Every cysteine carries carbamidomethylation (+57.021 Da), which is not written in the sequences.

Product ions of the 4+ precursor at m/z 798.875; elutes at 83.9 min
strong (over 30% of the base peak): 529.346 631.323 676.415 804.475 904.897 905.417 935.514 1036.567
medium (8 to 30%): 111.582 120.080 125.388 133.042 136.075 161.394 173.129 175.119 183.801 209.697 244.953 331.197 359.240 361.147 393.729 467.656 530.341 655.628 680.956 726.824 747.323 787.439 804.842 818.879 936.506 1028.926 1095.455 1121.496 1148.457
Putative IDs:
  SLPLHMDDCFHVIAGDCSTTMQFGILAR, 0.90
Monoisotopic mass: 3191.4661 Da
Explained intensity: 55%
Backbone bonds with an ion: 10 of 27
Stretches of unproven order: S1-V12, I13-A14, G15-D16, C17-T19, G24-I25, L26-A27
Peak assignments: y6+ 676.42, y5+ 529.35, y7+ 804.48, y8+ 935.51, b16++ 904.90, y9+ 1036.57, a2+ 173.13, y3+ 359.24, b12++ 726.82, b14++ 818.88, y1+ 175.12, y7-NH3+ 787.44, Imm-F 120.08, Imm-C(cam) 133.04

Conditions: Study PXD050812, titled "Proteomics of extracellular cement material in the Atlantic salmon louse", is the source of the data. Taxon: Lepeophtheirus salmonis. Cement dissected from adult female lice, SDS-PAGE with colloidal Coomassie, 100 kDa band excised, in-gel reduction, alkylation and trypsin digestion; nanoLC C18 Orbitrap Eclipse with FAIMS, DDA. Sample conditions: material: cement (egg string material); time: adult female; extract: SDS-PAGE gel band at 100 kDa. The digesting enzyme was trypsin. Fragmentation was carried out by HCD, with Orbitrap Eclipse as the instrument.